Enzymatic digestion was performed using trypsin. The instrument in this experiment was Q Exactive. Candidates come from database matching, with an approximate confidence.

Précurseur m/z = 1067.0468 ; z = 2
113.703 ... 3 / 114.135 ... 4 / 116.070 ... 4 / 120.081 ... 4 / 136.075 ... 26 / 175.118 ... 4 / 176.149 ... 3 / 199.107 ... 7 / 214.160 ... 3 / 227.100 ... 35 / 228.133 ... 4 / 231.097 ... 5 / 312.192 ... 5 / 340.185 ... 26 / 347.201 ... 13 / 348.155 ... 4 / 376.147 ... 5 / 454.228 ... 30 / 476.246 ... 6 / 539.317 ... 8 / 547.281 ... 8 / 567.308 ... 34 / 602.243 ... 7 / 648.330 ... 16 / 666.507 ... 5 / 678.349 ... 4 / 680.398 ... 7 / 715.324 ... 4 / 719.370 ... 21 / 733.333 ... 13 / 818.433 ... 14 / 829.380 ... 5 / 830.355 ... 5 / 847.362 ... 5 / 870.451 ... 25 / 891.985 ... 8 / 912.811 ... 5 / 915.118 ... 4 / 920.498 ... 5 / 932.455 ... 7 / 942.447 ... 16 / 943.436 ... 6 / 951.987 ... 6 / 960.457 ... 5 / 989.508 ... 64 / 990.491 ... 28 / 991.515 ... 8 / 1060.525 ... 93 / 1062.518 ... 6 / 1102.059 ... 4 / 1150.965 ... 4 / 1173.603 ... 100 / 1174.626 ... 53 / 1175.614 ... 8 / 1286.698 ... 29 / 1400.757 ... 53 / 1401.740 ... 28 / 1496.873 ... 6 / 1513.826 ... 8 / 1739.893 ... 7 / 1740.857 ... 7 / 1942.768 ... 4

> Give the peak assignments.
{"immonium Y": 136.075, "y1+": 175.118, "int PE-CO": 199.107, "int PE": 227.100, "int LN": 228.133, "b2+": 231.097, "int PEL": 340.185, "y3+": 347.201, "b3-H2O+": 376.147, "int PELN": 454.228, "y4+": 476.246, "y5+": 547.281, "int PELNI": 567.308, "b5-H2O+": 602.243, "y6+": 648.330, "int PELNII": 680.398, "b6-H2O+": 715.324, "y7+": 719.370, "b6+": 733.333, "y8+": 818.433, "b7-H2O+": 829.380, "b7-NH3+": 830.355, "y17++": 870.451, "b8-H2O+": 942.447, "b8-NH3+": 943.436, "y18++": 951.987, "b8+": 960.457, "y10+": 989.508, "y11+": 1060.525, "y12+": 1173.603, "y13+": 1286.698, "y14+": 1400.757, "y15+": 1513.826}

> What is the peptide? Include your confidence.
ETYPELNIIAGNVATAEATR
Probability: 99%

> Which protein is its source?
Inosine-5'-monophosphate dehydrogenase (guaB, P21879), residues 269 to 288.

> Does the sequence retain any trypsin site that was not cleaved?
No missed cleavages.

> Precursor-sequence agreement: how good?
The m/z should be 1067.0448 in theory, so the error is +1.9 ppm.

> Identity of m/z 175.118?
At m/z 175.118 the ion is y1+, which denotes the last residue (R), charge 1+.